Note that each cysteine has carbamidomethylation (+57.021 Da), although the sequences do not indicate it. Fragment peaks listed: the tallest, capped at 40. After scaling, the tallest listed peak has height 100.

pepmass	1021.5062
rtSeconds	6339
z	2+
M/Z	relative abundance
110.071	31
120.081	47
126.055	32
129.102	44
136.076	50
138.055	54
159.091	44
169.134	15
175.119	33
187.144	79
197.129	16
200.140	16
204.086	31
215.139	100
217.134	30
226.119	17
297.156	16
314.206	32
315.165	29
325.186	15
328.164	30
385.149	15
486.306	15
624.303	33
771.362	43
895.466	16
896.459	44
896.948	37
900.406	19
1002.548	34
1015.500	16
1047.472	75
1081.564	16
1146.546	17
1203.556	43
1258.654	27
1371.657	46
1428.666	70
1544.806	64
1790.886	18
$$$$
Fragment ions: imm(F) at 120.081, y1-H2O at 129.102, imm(W) at 159.091, a2 at 187.144, b2-H2O at 197.129, b2 at 215.139, internal-GPA at 226.119, b3 at 314.206, internal-PAGV at 325.186, y5 at 624.303, y6 at 771.362, b9 at 896.459, y7 at 900.406, y8 at 1047.472, y9 at 1146.546, y10 at 1203.556, y12 at 1371.657, y13 at 1428.666
Top hit: TIVWNGPAGVFEFENFSK
Probability: 0.99
PTMs: none; Molecular formula: C97H136N22O27; Calculated monoisotopic mass: 2040.9945 Da; Mass error: +1.6 ppm; Cleavages seen: 10 of 17; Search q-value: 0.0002

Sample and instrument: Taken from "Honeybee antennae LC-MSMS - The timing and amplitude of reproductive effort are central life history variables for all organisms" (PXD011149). Sample source (organism): Apis mellifera. Peptides were generated by digestion with trypsin. Instrument: Q Exactive.